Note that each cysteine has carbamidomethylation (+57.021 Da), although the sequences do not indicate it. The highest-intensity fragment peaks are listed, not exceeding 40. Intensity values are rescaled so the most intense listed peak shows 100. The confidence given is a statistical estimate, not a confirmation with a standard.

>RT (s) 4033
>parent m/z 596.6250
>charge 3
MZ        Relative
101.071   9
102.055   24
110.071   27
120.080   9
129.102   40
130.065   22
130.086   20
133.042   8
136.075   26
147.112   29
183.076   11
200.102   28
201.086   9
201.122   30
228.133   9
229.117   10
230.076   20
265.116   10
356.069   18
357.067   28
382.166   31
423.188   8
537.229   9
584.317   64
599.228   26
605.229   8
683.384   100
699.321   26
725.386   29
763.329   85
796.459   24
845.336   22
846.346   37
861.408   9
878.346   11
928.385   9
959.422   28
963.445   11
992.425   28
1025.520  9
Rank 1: QRVAEVLNDPENM(+15.99)EK
Reliability: 99%
Calculated monoisotopic mass: 1786.8520 Da | Mass error: +0.7 ppm | Matched intensity: 60% | Protein match: Kinesin light chain 1 (KLC1, Q07866) | Organism: Homo sapiens | Order taken from the database: Q1-E5, P10-E11, M13-E14
Fragment annotation: 147.112 y1, 423.188 y3, 537.229 y4, 763.329 y6, 382.166 y6++, 878.346 y7, 584.317 b5, 683.384 b6, 796.459 b7, 1025.520 b9, 129.102 y1-H2O, 130.086 y1-NH3, 699.321 y6-CH4SO, 101.071 a1, 183.076 internal-AE-H2O, 201.086 internal-AE, 201.122 internal-EV-CO, 228.133 internal-LN, 229.117 internal-EV, 230.076 internal-ND, 102.055 imm E

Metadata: The sample material stems from Homo sapiens. Conditions of this sample: material: colorectal tissue, microdissected cells (FFPE); clinical group: adenoma. Proteins were cut into peptides with trypsin. Fragmentation was done with HCD.